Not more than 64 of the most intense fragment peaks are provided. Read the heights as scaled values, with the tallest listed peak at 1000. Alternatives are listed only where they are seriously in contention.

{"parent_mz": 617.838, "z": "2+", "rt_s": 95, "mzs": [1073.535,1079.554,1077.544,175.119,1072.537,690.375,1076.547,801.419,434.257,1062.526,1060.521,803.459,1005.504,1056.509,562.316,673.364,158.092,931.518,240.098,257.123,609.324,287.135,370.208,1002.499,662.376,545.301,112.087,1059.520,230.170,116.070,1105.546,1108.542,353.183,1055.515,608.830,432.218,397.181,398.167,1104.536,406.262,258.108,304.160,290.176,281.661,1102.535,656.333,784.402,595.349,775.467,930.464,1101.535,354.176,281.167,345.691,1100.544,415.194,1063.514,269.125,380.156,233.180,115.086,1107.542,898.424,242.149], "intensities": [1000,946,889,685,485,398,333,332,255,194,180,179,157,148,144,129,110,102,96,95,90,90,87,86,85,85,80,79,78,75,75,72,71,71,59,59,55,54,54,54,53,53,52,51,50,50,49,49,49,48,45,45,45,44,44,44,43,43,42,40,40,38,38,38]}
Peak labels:
175.119: y1 +R
304.160: y2 +E
432.218: y3 +Q
545.301: y4 +L
673.364: y5 +Q
801.419: y6 +Q
434.257: b1 +(tmtpro)-E
562.316: b2 +Q
690.375: b3 +Q
803.459: b4 +L
931.518: b5 +Q
158.092: y1-NH3
287.135: y2-NH3
415.194: y3-NH3
656.333: y5-NH3
784.402: y6-NH3
406.262: a1
662.376: a3
775.467: a4
608.830: precursor-H2O(2+)
609.324: precursor-NH3(2+)
370.208: internal QQL
112.087: immonium R-NH3
ID: (tmtpro)-EQQLQER
Confidence: 99%
Mods: a TMTpro tag on the N-terminus
Monoisotopic mass: 1233.6638 Da
Share of listed intensity explained: 35%
Protein: Early endosome antigen 1 (EEA1, Q15075)
Protein positions: 1095-1101
Observed mass: 1233.661 Da

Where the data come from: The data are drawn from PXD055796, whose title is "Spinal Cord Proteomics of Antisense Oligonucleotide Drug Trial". Organism(s): Homo sapiens. Recorded for this sample: run type: fraction series; material: spinal cord tissue; extract: high-pH reversed-phase peptide fraction; fraction: 25. Peptides were generated by digestion with trypsin. Mass spectrometer: Orbitrap Astral. Fragmentation method: HCD.